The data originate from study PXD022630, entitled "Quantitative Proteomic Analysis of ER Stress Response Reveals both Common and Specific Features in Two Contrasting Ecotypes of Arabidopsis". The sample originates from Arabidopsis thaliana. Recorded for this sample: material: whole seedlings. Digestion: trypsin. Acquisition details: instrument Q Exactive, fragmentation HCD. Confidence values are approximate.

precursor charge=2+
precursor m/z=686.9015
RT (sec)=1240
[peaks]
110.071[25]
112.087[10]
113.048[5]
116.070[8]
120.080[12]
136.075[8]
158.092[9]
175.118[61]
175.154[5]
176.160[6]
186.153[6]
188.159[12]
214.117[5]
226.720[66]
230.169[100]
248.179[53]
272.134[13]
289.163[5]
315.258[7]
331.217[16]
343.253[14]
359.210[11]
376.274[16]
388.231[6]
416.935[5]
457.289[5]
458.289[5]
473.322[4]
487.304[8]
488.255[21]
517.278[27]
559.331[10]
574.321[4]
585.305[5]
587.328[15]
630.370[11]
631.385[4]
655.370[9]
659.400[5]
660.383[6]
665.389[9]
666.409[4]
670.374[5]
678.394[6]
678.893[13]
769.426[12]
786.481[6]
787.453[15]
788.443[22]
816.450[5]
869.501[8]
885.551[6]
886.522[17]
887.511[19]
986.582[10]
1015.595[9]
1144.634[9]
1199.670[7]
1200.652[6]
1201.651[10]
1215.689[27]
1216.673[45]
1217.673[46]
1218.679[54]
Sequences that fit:
  (+229.16)-EEVVTVVVNR | 99%
Modifications: a TMT 6/10/11-plex tag on the N-terminus
Chemical formula: C57[13C]4H106N15[15N]O19
Error: -2.9 ppm
Bond coverage: 8 of 9
Measured neutral mass: 1371.788 Da
Order taken from the database: V4-T5
Fragment annotation:
| m/z | ion |
|---|---|
| 112.087 | immonium R-NH3 |
| 158.092 | y1-NH3 |
| 175.118 | y1 |
| 230.169 | whole tag |
| 272.134 | y2-NH3 |
| 289.163 | y2 |
| 331.217 | a1 |
| 359.210 | b1 |
| 388.231 | y3 |
| 487.304 | y4 |
| 488.255 | b2 |
| 559.331 | a3 |
| 587.328 | b3 |
| 670.374 | y6-NH3 |
| 678.394 | precursor-NH3 2+ |
| 769.426 | b5-H2O |
| 786.481 | y7 |
| 787.453 | b5 |
| 885.551 | y8 |
| 886.522 | b6 |
| 887.511 | b6 isotope |